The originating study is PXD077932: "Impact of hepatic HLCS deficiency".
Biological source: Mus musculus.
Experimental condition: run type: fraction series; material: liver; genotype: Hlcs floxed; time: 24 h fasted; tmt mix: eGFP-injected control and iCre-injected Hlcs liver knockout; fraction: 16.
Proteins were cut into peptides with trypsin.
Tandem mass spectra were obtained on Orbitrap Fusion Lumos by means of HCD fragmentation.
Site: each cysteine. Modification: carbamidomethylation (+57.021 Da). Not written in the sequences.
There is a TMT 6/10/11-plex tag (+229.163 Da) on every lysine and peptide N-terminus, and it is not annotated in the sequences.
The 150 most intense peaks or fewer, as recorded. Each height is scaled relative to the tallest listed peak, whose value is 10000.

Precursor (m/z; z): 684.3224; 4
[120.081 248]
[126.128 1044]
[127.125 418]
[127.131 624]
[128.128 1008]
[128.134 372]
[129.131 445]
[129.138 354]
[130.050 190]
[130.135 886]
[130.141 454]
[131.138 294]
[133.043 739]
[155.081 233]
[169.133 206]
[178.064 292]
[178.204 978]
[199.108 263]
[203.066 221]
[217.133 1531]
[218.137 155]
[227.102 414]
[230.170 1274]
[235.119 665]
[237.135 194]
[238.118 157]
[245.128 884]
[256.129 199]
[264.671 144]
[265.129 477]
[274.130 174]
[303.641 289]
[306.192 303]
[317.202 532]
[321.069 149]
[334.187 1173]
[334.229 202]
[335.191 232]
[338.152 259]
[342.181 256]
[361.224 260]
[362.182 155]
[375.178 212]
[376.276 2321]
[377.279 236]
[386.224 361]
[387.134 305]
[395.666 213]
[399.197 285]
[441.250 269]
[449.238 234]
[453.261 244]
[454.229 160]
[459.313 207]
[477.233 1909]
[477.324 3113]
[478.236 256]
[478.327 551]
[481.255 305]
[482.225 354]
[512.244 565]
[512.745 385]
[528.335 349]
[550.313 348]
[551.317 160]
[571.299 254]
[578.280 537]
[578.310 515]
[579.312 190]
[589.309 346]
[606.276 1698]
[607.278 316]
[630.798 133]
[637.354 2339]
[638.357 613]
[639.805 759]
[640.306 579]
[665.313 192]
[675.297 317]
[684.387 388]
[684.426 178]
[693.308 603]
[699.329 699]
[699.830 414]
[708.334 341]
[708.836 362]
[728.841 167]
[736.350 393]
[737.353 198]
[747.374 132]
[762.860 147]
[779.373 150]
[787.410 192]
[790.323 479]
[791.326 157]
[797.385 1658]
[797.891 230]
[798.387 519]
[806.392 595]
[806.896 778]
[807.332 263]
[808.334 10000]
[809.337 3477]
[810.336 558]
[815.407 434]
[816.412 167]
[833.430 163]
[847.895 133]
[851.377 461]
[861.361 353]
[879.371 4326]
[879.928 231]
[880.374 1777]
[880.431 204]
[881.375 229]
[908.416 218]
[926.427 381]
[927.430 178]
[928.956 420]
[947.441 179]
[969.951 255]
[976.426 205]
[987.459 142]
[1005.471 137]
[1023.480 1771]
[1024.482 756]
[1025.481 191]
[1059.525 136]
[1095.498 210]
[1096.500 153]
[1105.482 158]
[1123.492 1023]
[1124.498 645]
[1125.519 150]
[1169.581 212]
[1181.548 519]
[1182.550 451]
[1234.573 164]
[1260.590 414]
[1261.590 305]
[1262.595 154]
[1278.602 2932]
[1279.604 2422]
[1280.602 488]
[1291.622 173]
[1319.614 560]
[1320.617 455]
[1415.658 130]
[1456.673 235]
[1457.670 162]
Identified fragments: 120.081 immonium F, 126.128 reporter ion, 127.125 reporter ion, 127.131 reporter ion, 128.128 reporter ion, 128.134 reporter ion, 129.131 reporter ion, 129.138 reporter ion, 130.135 reporter ion, 130.141 reporter ion, 131.138 reporter ion, 133.043 immonium C(cam), 155.081 int(PG), 199.108 int(TP), 203.066 int(SD), 217.133 int(PF-CO), 218.137 int(PF-CO) isotope, 227.102 int(PE), 230.170 intact tag, 235.119 int(HP), 237.135 int(VH), 238.118 int(PGT-H2O), 245.128 int(PF), 256.129 int(PGT), 317.202 b1, 321.069 int(CC), 334.187 int(PVH), 335.191 int(PVH) isotope, 342.181 int(PFP), 376.276 y1, 377.279 y1 isotope, 387.134 int(PEC), 399.197 y4 2+, 441.250 int(PFPV), 449.238 a2, 459.313 y2-H2O, 477.233 b2, 477.324 y2, 478.236 b2 isotope, 478.327 y2 isotope, 481.255 int(FPVH), 482.225 int(PGTPE), 512.244 y6 2+, 512.745 y6 2+ isotope, 578.280 a3, 578.310 int(PFPVH), 579.312 int(PFPVH) isotope, 589.309 int(PVHPGT), 606.276 b3, 607.278 b3 isotope, 630.798 y9-H2O 2+, 637.354 y3, 638.357 y3 isotope, 639.805 y9 2+, 640.306 y9 2+ isotope, 665.313 a4, 675.297 b4-H2O, 693.308 b4, 699.329 y10-H2O 2+, 699.830 y10-H2O 2+ isotope, 708.334 y10 2+, 708.836 y10 2+ isotope, 728.841 b11 2+, 779.373 y4-H2O, 790.323 b5-H2O, 791.326 b5-H2O isotope, 797.385 y4, 798.387 y4 isotope, 806.392 y12 2+, 806.896 y12 2+ isotope, 808.334 b5, 809.337 b5 isotope, 810.336 b5 2nd isotope, 851.377 a6, 861.361 b6-H2O, 879.371 b6, 879.928 y13 2+, 880.374 b6 isotope, 880.431 y13 2+ isotope, 881.375 b6 2nd isotope, 908.416 y5-H2O, 926.427 y5, 927.430 y5 isotope, 976.426 b7, 1005.471 y6-H2O, 1023.480 y6, 1024.482 y6 isotope, 1025.481 y6 2nd isotope, 1095.498 a8, 1096.500 a8 isotope, 1105.482 b8-H2O, 1123.492 b8, 1124.498 b8 isotope, 1181.548 y8, 1182.550 y8 isotope, 1260.590 y9-H2O, 1261.590 y9-H2O isotope, 1262.595 y9-H2O 2nd isotope, 1278.602 y9, 1279.604 y9 isotope, 1280.602 y9 2nd isotope, 1291.622 a10, 1319.614 b10, 1320.617 b10 isotope, 1415.658 y10, 1456.673 b11, 1457.670 b11 isotope
Possible peptides:
- SCESDAPFPVHPGTPECCTK, probability 0.99
Modified residues: only the fixed ones; Mass error: +0.1 ppm; Matched intensity: 88%; Bonds covered: 17 of 19; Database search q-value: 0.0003; Protein match: Vitamin D-binding protein (Gc, P21614); Residues: 95-114; Taxon: Mus musculus; Precursor neutral mass: 2733.260 Da; Order not shown by the fragments: P9-V10, G13-T14